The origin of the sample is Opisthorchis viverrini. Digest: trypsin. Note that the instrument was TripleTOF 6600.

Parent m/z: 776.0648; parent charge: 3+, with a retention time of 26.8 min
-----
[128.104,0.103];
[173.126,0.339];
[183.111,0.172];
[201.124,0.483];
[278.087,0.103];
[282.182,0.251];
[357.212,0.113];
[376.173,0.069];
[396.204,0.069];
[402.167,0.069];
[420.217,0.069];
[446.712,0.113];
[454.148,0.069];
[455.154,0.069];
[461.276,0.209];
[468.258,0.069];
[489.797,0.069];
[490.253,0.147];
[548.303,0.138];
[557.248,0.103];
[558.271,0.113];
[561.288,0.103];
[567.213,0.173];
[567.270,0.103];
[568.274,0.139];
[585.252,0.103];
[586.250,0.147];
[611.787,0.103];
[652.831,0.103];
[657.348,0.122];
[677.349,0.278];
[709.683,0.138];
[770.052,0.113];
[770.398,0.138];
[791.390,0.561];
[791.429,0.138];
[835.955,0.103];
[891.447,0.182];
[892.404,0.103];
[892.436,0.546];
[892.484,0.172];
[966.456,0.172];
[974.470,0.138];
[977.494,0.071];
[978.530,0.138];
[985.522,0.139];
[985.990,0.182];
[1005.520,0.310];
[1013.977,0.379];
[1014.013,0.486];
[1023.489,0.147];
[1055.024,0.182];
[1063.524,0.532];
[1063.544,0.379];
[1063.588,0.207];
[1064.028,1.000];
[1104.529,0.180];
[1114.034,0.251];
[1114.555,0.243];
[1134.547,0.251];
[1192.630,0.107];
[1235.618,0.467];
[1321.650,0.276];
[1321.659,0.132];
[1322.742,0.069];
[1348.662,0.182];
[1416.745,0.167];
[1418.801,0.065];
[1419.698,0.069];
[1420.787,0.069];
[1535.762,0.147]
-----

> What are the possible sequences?
VTVGGQDLHAITEITNESGGTVK
Reliability: firm
Also possible: none close

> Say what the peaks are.
791.390 -> y8, 892.436 -> y9, 1014.013 -> y20^2, 201.124 -> b2, 1235.618 -> y12, 1063.544 -> y21^2, 173.126 -> a2, 1005.520 -> y10, 677.349 -> y7, 282.182 -> b3-H2O, 1134.547 -> y11, 461.276 -> y5, 1055.024 -> y21-NH3^2, 183.111 -> b2-H2O, 1416.745 -> b14-H2O, 548.303 -> y6, 770.398 -> b8, 1321.659 -> b13, 770.052 -> p-H2O^3, 357.212 -> b4, 1192.630 -> b12, 652.831 -> b13-NH3^2, 396.204 -> y8^2

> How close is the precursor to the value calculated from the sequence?
That is an error of -3.7 ppm, since the calculated m/z is 776.0677.

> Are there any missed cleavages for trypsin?
None.

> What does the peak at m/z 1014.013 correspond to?
m/z 1014.013 represents y20^2, namely the last 20 residues (GGQDLHAITEITNESGGTVK), charge 2+.

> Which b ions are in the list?
b2, b4, b8, b12 and b13.